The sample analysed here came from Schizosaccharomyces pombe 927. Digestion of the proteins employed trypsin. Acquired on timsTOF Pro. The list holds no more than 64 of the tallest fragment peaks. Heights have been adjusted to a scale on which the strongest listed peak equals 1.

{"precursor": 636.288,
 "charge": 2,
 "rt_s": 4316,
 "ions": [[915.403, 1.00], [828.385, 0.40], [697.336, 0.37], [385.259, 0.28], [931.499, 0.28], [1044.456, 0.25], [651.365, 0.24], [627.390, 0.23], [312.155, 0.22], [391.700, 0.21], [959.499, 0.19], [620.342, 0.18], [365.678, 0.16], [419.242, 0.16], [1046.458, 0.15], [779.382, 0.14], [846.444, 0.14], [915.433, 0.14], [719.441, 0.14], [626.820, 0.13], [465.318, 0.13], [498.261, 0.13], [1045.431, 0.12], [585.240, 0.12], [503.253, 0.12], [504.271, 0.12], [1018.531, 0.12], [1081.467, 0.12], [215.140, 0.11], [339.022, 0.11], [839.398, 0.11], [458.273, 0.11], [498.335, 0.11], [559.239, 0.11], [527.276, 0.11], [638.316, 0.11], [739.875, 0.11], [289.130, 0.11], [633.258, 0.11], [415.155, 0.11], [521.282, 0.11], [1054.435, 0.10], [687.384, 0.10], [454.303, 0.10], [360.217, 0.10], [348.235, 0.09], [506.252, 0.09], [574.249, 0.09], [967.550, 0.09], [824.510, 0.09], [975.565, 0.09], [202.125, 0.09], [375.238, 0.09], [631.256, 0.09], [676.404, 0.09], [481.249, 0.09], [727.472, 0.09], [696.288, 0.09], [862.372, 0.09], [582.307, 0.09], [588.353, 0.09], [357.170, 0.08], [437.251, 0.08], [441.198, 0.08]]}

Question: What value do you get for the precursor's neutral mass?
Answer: The value is 1270.561 Da, the product of (m/z − 1.00728) and 2.

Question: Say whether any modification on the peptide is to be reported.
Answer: None to report.

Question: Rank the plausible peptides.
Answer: NLESMDYLMR
Reliability: confident

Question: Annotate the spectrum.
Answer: y2-17 289.13; b3 357.17; y3 419.24; y4 582.31; y5 697.34; y6 828.39; y7 915.40; y8 1044.46

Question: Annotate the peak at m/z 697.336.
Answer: At m/z 697.336: y5, corresponding to the last 5 residues (DYLMR), charge 1+.

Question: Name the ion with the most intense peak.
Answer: The annotation at m/z 915.403 is y7, which stands for the last 7 residues (SMDYLMR), charge 1+.

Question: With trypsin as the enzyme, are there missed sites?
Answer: There are none.